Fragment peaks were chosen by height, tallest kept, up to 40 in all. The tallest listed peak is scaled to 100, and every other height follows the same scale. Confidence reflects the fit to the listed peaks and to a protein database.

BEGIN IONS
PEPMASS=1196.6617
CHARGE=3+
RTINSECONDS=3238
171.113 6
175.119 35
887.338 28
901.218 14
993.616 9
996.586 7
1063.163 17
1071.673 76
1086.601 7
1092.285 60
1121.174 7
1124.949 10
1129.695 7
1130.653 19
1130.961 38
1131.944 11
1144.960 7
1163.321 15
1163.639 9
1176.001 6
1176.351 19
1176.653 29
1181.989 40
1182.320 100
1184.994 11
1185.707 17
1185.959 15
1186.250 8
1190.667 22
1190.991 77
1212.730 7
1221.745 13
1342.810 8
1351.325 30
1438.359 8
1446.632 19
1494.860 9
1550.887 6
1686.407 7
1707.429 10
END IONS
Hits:
  TPDGTENGDFLALDLGGTNFRVLLVKIRSGKKR, low
Annotation:
- 1190.99: prec-17^3
- 1071.67: y19^2
- 1092.29: y30^3
- 175.12: y1
- 1351.33: y24^2
- 887.34: b9
- 1190.67: prec-18^3
- 1446.63: b14
- 1063.16: y19-17^2
- 1707.43: b32^2
- 1342.81: y24-17^2
- 1212.73: y22-17^2
- 171.11: a2

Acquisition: The biological material was derived from Homo sapiens. The peptides come from proteins digested with trypsin. Fragmentation technique: HCD.